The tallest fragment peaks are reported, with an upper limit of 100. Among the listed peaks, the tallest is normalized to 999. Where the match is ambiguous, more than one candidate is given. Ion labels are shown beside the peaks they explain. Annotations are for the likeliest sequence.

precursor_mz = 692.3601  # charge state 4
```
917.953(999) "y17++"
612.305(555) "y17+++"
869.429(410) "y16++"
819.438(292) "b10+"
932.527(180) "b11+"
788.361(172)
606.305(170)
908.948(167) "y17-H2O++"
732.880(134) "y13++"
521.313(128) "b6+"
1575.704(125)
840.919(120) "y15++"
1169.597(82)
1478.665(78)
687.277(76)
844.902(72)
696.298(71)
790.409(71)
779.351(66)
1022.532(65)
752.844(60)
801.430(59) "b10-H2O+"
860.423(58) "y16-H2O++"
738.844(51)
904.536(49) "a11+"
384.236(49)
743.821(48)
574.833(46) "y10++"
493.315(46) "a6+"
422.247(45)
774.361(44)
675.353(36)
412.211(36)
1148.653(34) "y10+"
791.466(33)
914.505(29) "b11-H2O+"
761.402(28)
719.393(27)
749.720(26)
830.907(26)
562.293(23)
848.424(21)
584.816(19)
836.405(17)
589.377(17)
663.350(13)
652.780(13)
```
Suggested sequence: VGGPPLPSGGLPGTDNSDQARDFSLALK, good
Mods: none; Monoisotopic mass: 2765.3984 Da; Matched intensity: 66%; Bond coverage: 7 of 27; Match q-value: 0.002; Precursor neutral mass: 2765.411 Da; Order not fixed by the main ion series: V1-L6, P7-G10, T14-D15, N16-D18, Q19-K28

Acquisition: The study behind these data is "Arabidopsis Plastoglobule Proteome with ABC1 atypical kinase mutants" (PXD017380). Taxonomy: Arabidopsis thaliana. Peptides were generated by digestion with trypsin. Data were collected on Q Exactive.